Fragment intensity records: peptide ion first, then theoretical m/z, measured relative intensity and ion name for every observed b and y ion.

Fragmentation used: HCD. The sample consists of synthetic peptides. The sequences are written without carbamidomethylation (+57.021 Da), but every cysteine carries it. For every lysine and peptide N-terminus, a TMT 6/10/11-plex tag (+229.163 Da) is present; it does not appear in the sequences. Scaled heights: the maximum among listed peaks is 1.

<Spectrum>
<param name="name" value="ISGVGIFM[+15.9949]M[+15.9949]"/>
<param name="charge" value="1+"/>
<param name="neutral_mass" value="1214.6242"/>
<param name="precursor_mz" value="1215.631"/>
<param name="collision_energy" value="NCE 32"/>
<mass_to_charge>166.053 313.089 343.254 430.286 460.157 487.308 586.376 630.263 643.398 756.482 873.384 903.550 1050.586</mass_to_charge>
<rel>0.02 0.07 0.29 0.18 0.09 0.25 0.58 0.02 0.74 1.00 0.02 0.75 0.12</rel>
<ion>"y1" "y2" "b1" "b2" "y3" "b3" "b4" "y5" "b5" "b6" "y8" "b7" "b8"</ion>
</Spectrum>

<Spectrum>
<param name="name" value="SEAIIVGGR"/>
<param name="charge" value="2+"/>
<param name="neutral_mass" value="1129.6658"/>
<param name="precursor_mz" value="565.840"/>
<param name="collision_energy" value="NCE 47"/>
<mass_to_charge>175.119 232.140 289.162 317.202 388.230 446.245 501.314 517.282 614.398 630.366 685.436 743.450 814.478 842.518</mass_to_charge>
<rel>0.45 0.08 0.14 0.14 0.16 0.47 0.12 1.00 0.06 0.77 0.15 0.18 0.04 0.02</rel>
<ion>"y1" "y2" "y3" "b1" "y4" "b2" "y5" "b3" "y6" "b4" "y7" "b5" "y8" "b6"</ion>
</Spectrum>

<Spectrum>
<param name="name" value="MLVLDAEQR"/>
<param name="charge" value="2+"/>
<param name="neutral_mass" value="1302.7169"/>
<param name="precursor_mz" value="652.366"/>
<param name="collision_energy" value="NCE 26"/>
<mass_to_charge>175.119 303.178 361.211 474.295 503.257 573.363 618.284 686.447 731.368 801.474 830.437 872.511 943.521 1001.554 1129.612</mass_to_charge>
<rel>0.15 0.71 0.20 0.18 1.00 0.22 0.05 0.13 0.11 0.96 0.13 0.13 0.20 0.53 0.08</rel>
<ion>"y1" "y2" "b1" "b2" "y4" "b3" "y5" "b4" "y6" "b5" "y7" "b6" "y8" "b7" "b8"</ion>
</Spectrum>

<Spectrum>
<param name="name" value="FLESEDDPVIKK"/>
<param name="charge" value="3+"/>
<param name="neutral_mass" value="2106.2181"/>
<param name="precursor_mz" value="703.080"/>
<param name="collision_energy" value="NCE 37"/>
<mass_to_charge>367.270 376.276 377.239 423.812 473.347 490.323 521.873 579.387 619.365 636.900 706.397 733.534 744.937 809.459 835.440 846.618 866.001 866.482 950.467 1042.739 1065.494 1261.615</mass_to_charge>
<rel>0.02 0.07 0.10 0.06 0.02 0.06 1.00 0.08 0.09 0.01 0.03 0.05 0.03 0.02 0.03 0.04 0.04 0.04 0.08 0.03 0.32 0.02</rel>
<ion>"y2^2" "y1" "b1" "y3^2" "y4^2" "b2" "y5^2" "y6^2" "b3" "y7^2" "b4" "y2" "y9^2" "y10^2" "b5" "y3" "y11^2" "b11^2" "b6" "y5" "b7" "b9"</ion>
</Spectrum>

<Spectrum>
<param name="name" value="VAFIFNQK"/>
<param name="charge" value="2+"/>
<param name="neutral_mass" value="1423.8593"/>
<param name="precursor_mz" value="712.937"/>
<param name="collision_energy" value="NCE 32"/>
<mass_to_charge>329.239 376.276 400.276 504.334 547.344 618.377 660.428 765.446 807.497 878.530 921.540 1025.598 1049.598 1096.635</mass_to_charge>
<rel>1.00 0.45 0.74 0.24 0.77 0.42 0.64 0.77 0.24 0.38 0.15 0.38 0.12 0.70</rel>
<ion>"b1" "y1" "b2" "y2" "b3" "y3" "b4" "y4" "b5" "y5" "b6" "y6" "b7" "y7"</ion>
</Spectrum>

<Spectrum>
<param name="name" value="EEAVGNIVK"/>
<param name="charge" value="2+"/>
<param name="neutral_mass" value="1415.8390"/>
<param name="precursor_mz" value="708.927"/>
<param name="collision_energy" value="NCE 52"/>
<mass_to_charge>359.213 376.276 475.344 488.255 559.292 588.428 658.361 715.382 759.493 829.425</mass_to_charge>
<rel>0.78 0.34 0.13 1.00 0.50 0.02 0.12 0.15 0.02 0.11</rel>
<ion>"b1" "y1" "y2" "b2" "b3" "y3" "b4" "b5" "y5" "b6"</ion>
</Spectrum>

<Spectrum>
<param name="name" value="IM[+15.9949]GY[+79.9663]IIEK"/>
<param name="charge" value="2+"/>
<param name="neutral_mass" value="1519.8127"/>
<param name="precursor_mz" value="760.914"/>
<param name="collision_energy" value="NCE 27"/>
<mass_to_charge>343.254 376.276 490.290 505.318 547.311 589.790 618.402 731.486 790.341 903.425 1016.509 1031.538 1145.552 1178.573</mass_to_charge>
<rel>0.88 1.00 0.35 0.34 0.07 0.04 0.15 0.12 0.07 0.07 0.13 0.24 0.27 0.25</rel>
<ion>"b1" "y1" "b2" "y2" "b3" "y7^2" "y3" "y4" "b4" "b5" "b6" "y6" "b7" "y7"</ion>
</Spectrum>

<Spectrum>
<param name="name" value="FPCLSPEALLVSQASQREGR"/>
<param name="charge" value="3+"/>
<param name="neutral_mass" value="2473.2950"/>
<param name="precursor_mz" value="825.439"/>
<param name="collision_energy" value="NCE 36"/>
<mass_to_charge>175.119 232.140 259.146 361.183 366.691 377.239 402.210 466.239 474.291 509.755 517.284 559.289 615.831 634.322 672.373 707.892 732.375 747.406 772.413 803.412 820.939 834.438 864.455 920.997 931.470 1001.013 1018.502 1049.539 1057.567 1060.533 1117.571 1122.088 1131.571 1150.599 1230.655 1244.655 1357.739 1414.776 1456.807 1640.871</mass_to_charge>
<rel>0.10 0.20 0.01 0.03 0.01 0.56 0.01 0.01 0.02 0.03 0.02 0.03 0.02 0.08 0.02 0.10 0.02 0.11 0.01 0.03 0.13 0.33 0.12 0.08 0.04 0.07 0.08 1.00 0.05 0.07 0.05 0.06 0.17 0.08 0.03 0.10 0.03 0.02 0.01 0.02</rel>
<ion>"y1" "y2" "y4^2" "y3" "y6^2" "b1" "y7^2" "y8^2" "b2" "y9^2" "y4" "y10^2" "y11^2" "b3" "y12^2" "y13^2" "y6" "b4" "y14^2" "y7" "y15^2" "b5" "y16^2" "y17^2" "y8" "y18^2" "y9" "y19^2" "b17^2" "b7" "y10" "b18^2" "b8" "b19^2" "y11" "b9" "b10" "y13" "b11" "y15"</ion>
</Spectrum>